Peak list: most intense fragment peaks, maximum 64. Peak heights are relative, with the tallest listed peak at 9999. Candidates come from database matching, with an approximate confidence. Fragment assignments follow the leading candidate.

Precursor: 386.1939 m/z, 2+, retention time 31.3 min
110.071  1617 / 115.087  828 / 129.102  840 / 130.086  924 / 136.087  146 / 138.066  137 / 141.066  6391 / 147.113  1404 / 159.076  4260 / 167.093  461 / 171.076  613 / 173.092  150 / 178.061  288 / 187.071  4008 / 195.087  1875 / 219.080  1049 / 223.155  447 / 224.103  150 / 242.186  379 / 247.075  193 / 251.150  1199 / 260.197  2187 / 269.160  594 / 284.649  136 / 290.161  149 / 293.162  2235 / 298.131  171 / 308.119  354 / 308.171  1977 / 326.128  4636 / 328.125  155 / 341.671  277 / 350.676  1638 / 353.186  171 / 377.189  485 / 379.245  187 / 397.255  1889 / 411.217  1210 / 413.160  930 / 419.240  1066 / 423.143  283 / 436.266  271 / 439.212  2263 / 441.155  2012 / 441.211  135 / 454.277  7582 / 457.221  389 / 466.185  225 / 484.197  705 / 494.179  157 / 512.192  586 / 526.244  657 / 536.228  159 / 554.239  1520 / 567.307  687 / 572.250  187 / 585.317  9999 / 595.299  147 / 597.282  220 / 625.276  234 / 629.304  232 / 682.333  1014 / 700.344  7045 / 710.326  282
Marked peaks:
ion	m/z
imm(H)	110.071
y1-H2O	129.102
y1-NH3	130.086
y1	147.113
a2	159.076
int. GH-CO	167.093
b2	187.071
int. GH	195.087
int. DM-CO	219.080
int. HL-CO	223.155
y2-H2O	242.186
int. DM	247.075
int. HL	251.150
y2	260.197
y5-NH3^2+	284.649
y5^2+	293.162
int. GHL	308.171
int. MGH	326.128
y6-H2O^2+	341.671
y6^2+	350.676
precursor-H2O^2+	377.189
y3-H2O	379.245
y3	397.255
y4-H2O	436.266
int. MGHL	439.212
int. DMGH	441.155
y4	454.277
a5	484.197
b5-H2O	494.179
b5	512.192
y5	585.317
a6	597.282
b6	625.276
y6-H2O	682.333
y6	700.344
Best hit: ADMGHLK [near certain, 99%]
Modified residues: none; Chemical formula: C32H54N10O10S; Error: -1.6 ppm; Matched intensity: 78%; Bond coverage: 6 of 6; Order not shown by the fragments: none

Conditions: The sample was prepared from Homo sapiens. Fragmentation mode: HCD.